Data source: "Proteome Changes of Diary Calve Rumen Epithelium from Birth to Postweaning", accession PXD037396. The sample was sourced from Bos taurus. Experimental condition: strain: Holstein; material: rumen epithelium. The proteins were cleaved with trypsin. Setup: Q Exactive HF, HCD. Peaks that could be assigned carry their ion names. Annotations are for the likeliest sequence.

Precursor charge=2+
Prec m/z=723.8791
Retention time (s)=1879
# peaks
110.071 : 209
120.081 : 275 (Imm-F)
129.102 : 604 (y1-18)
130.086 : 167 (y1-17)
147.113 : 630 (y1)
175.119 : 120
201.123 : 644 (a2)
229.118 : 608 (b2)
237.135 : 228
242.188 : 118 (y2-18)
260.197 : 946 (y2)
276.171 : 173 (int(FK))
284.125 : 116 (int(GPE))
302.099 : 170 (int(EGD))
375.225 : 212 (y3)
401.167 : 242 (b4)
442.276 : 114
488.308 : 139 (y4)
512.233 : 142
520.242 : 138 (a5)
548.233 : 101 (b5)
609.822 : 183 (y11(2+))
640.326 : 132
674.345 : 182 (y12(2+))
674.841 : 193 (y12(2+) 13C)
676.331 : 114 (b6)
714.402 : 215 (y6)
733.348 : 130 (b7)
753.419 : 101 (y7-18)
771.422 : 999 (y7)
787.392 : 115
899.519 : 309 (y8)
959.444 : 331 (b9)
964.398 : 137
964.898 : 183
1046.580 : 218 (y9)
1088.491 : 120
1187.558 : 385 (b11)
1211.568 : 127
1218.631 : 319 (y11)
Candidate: VEGDFKGPEIDLK
ID confidence: 0.99
Lower-ranked matches: -
Formula: C65H103N15O22
Precursor mass error: +2.4 ppm
Bond coverage: 10 of 12
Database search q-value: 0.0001
Protein: AHNAK nucleoprotein (AHNAK, A0A3Q1NE82)
Position in protein: 2656-2668
Residues the ladder does not order: G3-D4, P8-E9